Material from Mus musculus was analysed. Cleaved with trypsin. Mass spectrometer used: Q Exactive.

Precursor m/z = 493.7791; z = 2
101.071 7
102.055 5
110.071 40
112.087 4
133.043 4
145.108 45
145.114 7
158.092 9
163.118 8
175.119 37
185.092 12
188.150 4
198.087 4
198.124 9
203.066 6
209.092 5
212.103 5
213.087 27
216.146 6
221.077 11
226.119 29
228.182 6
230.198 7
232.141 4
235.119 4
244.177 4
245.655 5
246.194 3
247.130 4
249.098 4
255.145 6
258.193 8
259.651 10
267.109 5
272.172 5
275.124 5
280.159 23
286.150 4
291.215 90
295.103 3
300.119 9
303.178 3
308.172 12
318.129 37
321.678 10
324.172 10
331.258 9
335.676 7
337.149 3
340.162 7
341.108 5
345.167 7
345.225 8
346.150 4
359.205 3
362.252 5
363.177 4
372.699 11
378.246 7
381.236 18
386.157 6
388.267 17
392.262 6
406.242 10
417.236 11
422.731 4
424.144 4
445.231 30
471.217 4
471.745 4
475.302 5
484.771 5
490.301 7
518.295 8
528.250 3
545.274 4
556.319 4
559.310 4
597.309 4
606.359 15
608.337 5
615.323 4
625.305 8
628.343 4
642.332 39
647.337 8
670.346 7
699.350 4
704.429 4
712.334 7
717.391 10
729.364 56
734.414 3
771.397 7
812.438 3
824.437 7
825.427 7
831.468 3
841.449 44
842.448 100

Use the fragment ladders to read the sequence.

Given a precursor m/z of 493.7791 and a charge of 2+, the neutral mass equals 985.544 Da.

y ions read from the C-terminal end; the starting point is water plus a proton (19.018):
y1 175.119: +156.101 = R
y2 303.178: +128.059 = Q
y4 545.274: +242.096 = a gap, perhaps N + Q
y5 642.332: +97.058 = P
y6 729.364: +87.032 = S
From the last y ion to the whole peptide (MH+): 257.19 = L/I with the terminal +144.10

Starting from a proton (1.007), the b series reads from the N-terminus:
b1 258.193: +257.186 = L/I with the terminal +144.10
b2 345.225: +87.032 = S
b4 556.319: +211.094 = a gap, perhaps N + P
b6 812.438: +256.119 = possibly Q + Q
From the last b ion to the whole peptide (MH+, less water): 156.10 = R

From b 556.319, y 545.274 and the neutral mass: 114.03 = N
From b 556.319, y 303.178 and the neutral mass: 128.06 = Q

The matched peptide is [iTRAQ4plex]-LSPNQQR, calculated mass 985.543 Da. Caveat: nothing in these steps tells L from I.

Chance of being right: 0.99
Annotated peaks: 175.119 y(1), 303.178 y(2), 545.274 y(4), 642.332 y(5), 729.364 y(6), 258.193 b(1), 345.225 b(2), 556.319 b(4), 812.438 b(6), 158.092 y(1)-NH3, 286.150 y(2)-NH3, 528.250 y(4)-NH3, 625.305 y(5)-NH3, 712.334 y(6)-NH3, 230.198 a(1), 484.771 p-H2O 2+, 101.071 imm. Q, 112.087 imm. R-NH3, 145.108 intact tag